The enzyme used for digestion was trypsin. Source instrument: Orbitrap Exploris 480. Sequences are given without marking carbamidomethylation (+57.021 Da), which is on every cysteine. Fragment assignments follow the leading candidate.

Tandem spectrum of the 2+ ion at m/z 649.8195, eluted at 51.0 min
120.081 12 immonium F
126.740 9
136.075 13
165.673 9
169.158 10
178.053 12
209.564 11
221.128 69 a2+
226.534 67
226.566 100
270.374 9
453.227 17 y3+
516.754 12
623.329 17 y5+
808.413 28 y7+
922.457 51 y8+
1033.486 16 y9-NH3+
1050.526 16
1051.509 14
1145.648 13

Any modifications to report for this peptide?
No modifications to list.

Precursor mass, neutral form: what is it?
In daltons, 1297.624, from (m/z − 1.00728) × 2.

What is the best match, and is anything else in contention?
TFQNGQAVFMR
Confidence in the match: 99%

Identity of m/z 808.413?
m/z 808.413 is labelled y7+, which refers to the last 7 residues (GQAVFMR), charge 1+.

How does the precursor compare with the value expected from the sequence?
The theoretical value, m/z 649.8191, yields a relative error of +0.5 ppm.